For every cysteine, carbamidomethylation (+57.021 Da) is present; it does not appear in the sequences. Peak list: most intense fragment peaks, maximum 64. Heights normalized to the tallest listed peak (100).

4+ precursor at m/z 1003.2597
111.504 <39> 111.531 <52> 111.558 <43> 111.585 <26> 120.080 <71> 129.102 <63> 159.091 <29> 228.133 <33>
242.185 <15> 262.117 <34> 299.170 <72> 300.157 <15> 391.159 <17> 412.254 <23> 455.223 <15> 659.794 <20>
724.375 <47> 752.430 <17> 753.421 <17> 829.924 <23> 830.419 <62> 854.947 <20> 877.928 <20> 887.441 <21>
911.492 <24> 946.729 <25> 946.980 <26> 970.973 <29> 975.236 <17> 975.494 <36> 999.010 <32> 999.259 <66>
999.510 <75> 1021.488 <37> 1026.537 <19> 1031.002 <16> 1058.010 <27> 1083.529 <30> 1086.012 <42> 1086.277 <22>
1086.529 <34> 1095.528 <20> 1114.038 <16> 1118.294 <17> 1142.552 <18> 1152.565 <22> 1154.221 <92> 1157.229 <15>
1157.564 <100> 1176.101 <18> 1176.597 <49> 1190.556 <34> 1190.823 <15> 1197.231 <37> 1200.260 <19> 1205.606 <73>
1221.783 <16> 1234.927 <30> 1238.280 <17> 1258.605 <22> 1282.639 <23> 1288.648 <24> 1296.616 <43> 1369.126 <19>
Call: LNALKPDNRIESEGGLIETWNPN(deam)NKPFQCAGVALSR
Posterior probability: 45%
Other candidates: LNALKPDN(deam)RIESEGGLIETWNPNNKPFQCAGVALSR - 20%; LNALKPDNRIESEGGLIETWN(deam)PNNKPFQCAGVALSR - 10%; LNALKPDNRIESEGGLIETWNPNN(deam)KPFQCAGVALSR - 10%
Localization is not certain.
Annotation, taking the likeliest candidate: 1205.606 is y11 | 724.375 is y13²⁺ | 830.419 is y15²⁺ | 887.441 is y16²⁺ | 1031.002 is y18²⁺ | 1095.528 is y19²⁺ | 1157.564 is y31³⁺ | 1200.260 is y32³⁺ | 228.133 is b2 | 299.170 is b3 | 412.254 is b4 | 752.430 is b7 | 1176.101 is b21²⁺ | 1086.529 is y19-H2O²⁺ | 999.010 is p-NH3⁴⁺ | 455.223 is KPDN internal | 120.080 is imm F | 159.091 is imm W | 999.259 is p-NH3⁴⁺ M+1 | 999.510 is p-NH3⁴⁺ M+2 | 1176.597 is b21²⁺ M+1

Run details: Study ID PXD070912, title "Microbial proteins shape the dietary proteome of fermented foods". Bead-beating lysis in 5% SDS, S-Trap digestion with trypsin, 1 µg peptides on 75 cm PepMap C18 nanoLC, 140 min gradient, Orbitrap Exploris 480 DDA top-15. Experimental condition: material: tempeh; extract: SDS lysate, S-Trap tryptic peptides. Digestion protease: trypsin. Fragmentation: HCD; instrument: Orbitrap Exploris 480.